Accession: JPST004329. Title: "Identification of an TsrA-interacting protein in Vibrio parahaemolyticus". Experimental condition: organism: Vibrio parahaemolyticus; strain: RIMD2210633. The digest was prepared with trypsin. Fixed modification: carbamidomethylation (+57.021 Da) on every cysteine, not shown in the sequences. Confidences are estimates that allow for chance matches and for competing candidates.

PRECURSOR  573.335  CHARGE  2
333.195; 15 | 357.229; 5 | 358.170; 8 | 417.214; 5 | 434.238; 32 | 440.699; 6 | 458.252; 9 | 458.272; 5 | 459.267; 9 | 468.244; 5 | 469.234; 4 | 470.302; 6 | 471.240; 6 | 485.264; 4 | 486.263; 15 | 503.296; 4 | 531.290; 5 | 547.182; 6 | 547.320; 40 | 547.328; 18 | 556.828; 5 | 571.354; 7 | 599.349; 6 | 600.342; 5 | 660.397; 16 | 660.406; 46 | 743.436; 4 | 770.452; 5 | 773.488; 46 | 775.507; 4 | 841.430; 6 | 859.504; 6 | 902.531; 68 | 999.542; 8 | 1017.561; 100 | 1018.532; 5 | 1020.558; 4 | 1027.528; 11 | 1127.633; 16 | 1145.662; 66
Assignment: KDELIITASR (confidence 0.99)
PTMs: none
Monoisotopic mass: 1144.6452 Da
Cleavages seen: 6 of 9
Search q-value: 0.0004
Measured neutral mass: 1144.655 Da
Stretches of unproven order: T7-R10
Assigned peaks: 417.214 y4-NH3, 434.238 y4, 468.244 b4-H2O, 469.234 b4-NH3, 486.263 b4, 547.320 y5, 599.349 b5, 660.406 y6, 773.488 y7, 902.531 y8, 999.542 y9-H2O, 1017.561 y9, 1145.662 parent